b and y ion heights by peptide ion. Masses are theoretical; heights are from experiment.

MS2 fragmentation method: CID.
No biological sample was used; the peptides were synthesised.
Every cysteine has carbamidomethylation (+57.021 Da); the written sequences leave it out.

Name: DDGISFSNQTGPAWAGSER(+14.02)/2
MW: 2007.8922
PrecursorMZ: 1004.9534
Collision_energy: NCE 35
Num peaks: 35
318.18 20 y2
401.17 20 b4
405.21 30 y3
462.23 250 y4
488.20 30 b5
533.27 450 y5
635.27 60 b6
687.82 30 y13 2+
719.35 420 y6
722.30 50 b7
761.36 70 y14 2+
790.38 30 y7
804.87 340 y15 2+
836.34 50 b8
861.42 30 y16 2+
887.44 529 y8
889.93 160 y17 2+
944.46 999 y9
947.44 100 y18 2+
964.40 170 b9
1045.51 609 y10
1065.45 200 b10
1122.47 110 b11
1173.56 210 y11
1219.52 10 b12
1287.61 230 y12
1290.56 120 b13
1374.64 470 y13
1476.64 190 b14
1521.71 140 y14
1547.68 150 b15
1604.70 20 b16
1608.74 150 y15
1691.73 10 b17
1820.77 40 b18

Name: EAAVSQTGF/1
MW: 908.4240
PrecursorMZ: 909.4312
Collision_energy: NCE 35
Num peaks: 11
272.12 50 b3
324.16 140 y3
371.19 150 b4
452.21 230 y4
458.22 80 b5
539.25 639 y5
586.28 500 b6
638.31 200 y6
687.33 999 b7
709.35 490 y7
744.35 519 b8

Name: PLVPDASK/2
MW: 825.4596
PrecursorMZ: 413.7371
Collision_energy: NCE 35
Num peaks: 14
147.11 30 y1
211.14 749 b2
234.14 10 y2
305.18 260 y3
310.21 420 b3
365.21 20 y7 2+
407.27 110 b4
420.21 10 y4
517.26 999 y5
522.29 160 b5
593.33 20 b6
616.33 959 y6
680.36 20 b7
729.41 160 y7

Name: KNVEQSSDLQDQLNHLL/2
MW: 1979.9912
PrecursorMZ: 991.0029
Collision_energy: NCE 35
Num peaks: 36
342.21 10 b3
382.24 60 y3
471.26 60 b4
496.29 50 y4
547.30 20 y9 2+
599.31 170 b5
609.37 40 y5
686.35 50 b6
691.85 20 y12 2+
737.43 140 y6
743.36 10 b13 2+
755.88 20 y13 2+
773.38 30 b7
800.38 20 b14 2+
820.40 20 y14 2+
852.46 230 y7
868.91 480 b15 2+
869.93 50 y15 2+
888.41 270 b8
925.46 999 b16 2+
926.96 140 y16 2+
980.52 50 y8
1001.49 60 b9
1093.60 270 y9
1129.55 120 b10
1208.63 80 y10
1244.58 360 b11
1295.66 140 y11
1372.63 60 b12
1382.69 180 y12
1485.72 120 b13
1510.75 50 y13
1599.76 120 b14
1639.79 60 y14
1738.86 40 y15
1852.90 20 y16

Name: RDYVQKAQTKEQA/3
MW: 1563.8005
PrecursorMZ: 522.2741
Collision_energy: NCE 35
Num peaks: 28
218.11 40 y2
267.64 20 b4 2+
272.14 81 b2
331.67 40 b5 2+
347.16 20 y3
352.68 20 y6 2+
388.20 50 y7 2+
395.71 40 b6 2+
431.23 525 b7 2+
435.20 202 b3
452.25 202 y8 2+
475.25 212 y4
495.26 212 b8 2+
516.28 454 y9 2+
534.27 605 b4
545.79 272 b9 2+
565.81 20 y10 2+
576.30 383 y5
609.83 414 b10 2+
647.34 111 y11 2+
662.33 999 b5
674.35 383 b11 2+
704.36 373 y6
738.38 91 b12 2+
775.39 555 y7
790.42 383 b6
861.46 30 b7
903.49 121 y8

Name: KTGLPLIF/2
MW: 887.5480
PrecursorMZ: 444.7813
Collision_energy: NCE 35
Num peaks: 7
166.09 420 y1
279.17 90 y2
362.24 190 b7 2+
400.26 200 b4
489.31 210 y4
610.39 230 b6
723.48 999 b7

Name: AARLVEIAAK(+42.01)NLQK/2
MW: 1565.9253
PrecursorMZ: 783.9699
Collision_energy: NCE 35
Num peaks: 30
275.17 80 y2
299.18 160 b3
388.26 170 y3
412.27 100 b4
412.75 40 b8 2+
448.27 30 b9 2+
502.30 320 y4
511.34 260 b5
533.32 140 b10 2+
590.35 140 b11 2+
634.88 30 y11 2+
640.38 849 b6
646.89 360 b12 2+
672.40 330 y5
710.92 70 b13 2+
712.93 80 y12 2+
743.44 420 y6
748.45 20 y13 2+
753.46 969 b7
814.48 460 y7
824.50 819 b8
895.54 749 b9
927.56 480 y8
1056.60 240 y9
1065.64 999 b10
1155.67 120 y10
1179.68 709 b11
1268.76 230 y11
1292.77 919 b12
1420.83 599 b13

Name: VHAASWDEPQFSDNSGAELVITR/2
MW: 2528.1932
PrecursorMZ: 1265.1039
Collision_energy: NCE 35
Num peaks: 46
379.21 40 b4
389.25 130 y3
466.24 40 b5
488.32 70 y4
601.40 180 y5
634.79 40 b11 2+
652.32 160 b6
678.30 10 b12 2+
704.86 10 y13 2+
730.45 100 y6
735.82 30 b13 2+
767.35 460 b7
768.89 120 y14 2+
792.84 10 b14 2+
801.48 70 y7
817.41 40 y15 2+
836.36 20 b15 2+
858.50 130 y8
896.39 729 b8
900.38 20 b17 2+
945.54 170 y9
993.44 60 b9
1021.45 30 b19 2+
1032.49 40 y18 2+
1059.58 719 y10
1070.98 10 b20 2+
1076.00 30 y19 2+
1111.52 30 y20 2+
1121.50 140 b10
1127.52 20 b21 2+
1147.04 50 y21 2+
1174.61 250 y11
1178.05 60 b22 2+
1215.57 180 y22 2+
1355.60 60 b12
1408.71 130 y13
1470.63 200 b13
1536.77 40 y14
1584.67 60 b14
1633.82 999 y15
1671.70 40 b15
1728.72 20 b16
1762.86 260 y16
1799.76 40 b17
1877.89 110 y17
1928.80 30 b18

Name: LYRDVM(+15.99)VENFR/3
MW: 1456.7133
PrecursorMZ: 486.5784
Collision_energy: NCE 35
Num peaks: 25
175.12 50 y1
274.64 30 b4 2+
277.15 60 b2
322.19 80 y2
324.18 40 b5 2+
332.67 180 y5 2+
397.70 599 b6 2+
406.19 190 y6 2+
433.26 320 b3
436.23 689 y3
447.23 360 b7 2+
455.73 200 y7 2+
511.75 140 b8 2+
513.24 20 y8 2+
548.28 240 b4
565.27 889 y4
568.77 30 b9 2+
591.29 609 y9 2+
642.31 30 b10 2+
647.35 280 b5
664.34 999 y5
672.82 460 y10 2+
794.39 290 b6
811.38 80 y6
893.45 60 b7

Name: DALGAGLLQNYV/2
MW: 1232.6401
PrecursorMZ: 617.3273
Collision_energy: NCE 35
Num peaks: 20
187.07 58 b2
281.15 231 y2
300.16 231 b3
357.18 134 b4
395.19 288 y3
428.21 615 b5
485.24 134 b6
523.25 787 y4
598.32 979 b7
636.34 787 y5
711.40 999 b8
749.42 96 y6
806.44 768 y7
839.46 673 b9
877.48 154 y8
934.50 692 y9
953.51 941 b10
1047.58 19 y10
1116.57 634 b11
1118.62 58 y11